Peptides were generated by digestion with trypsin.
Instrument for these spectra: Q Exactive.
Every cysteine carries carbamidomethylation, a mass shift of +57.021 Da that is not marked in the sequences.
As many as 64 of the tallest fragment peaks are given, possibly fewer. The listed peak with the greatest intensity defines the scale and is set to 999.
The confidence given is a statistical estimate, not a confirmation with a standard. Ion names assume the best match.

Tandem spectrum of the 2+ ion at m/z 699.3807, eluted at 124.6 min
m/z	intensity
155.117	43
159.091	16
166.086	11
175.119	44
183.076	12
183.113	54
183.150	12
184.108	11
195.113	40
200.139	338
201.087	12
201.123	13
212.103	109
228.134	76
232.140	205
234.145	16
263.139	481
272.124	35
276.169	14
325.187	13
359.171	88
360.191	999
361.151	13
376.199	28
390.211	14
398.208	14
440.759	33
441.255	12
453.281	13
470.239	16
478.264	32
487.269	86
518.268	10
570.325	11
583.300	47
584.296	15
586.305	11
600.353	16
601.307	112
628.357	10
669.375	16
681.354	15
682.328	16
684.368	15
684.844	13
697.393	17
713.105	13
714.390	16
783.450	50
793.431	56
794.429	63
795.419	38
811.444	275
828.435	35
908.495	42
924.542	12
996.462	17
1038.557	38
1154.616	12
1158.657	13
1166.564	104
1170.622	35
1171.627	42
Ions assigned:
mz,ion
166.09,y1
184.11,PN-CO internal
195.11,PP internal
200.14,a2
212.10,PN internal
228.13,b2
263.14,y2
276.17,FK internal
325.19,b3
359.17,PNF internal
360.19,y3
390.21,NFK internal
453.28,KNPL internal
487.27,PNFK internal
570.33,y5
586.31,b5
601.31,PNFKN internal
684.37,y6
714.39,b6
828.44,b7
1038.56,b9
1170.62,y10
1171.63,y10+i
Best hit: NIPNFKNPLPPF (near certain)
Modified residues: none | Chemical formula: C68H100N16O16 | Error: -2.5 ppm | Neutral mass: 1396.747 Da | Order taken from the database: N1-I2, N4-F5, P8-L9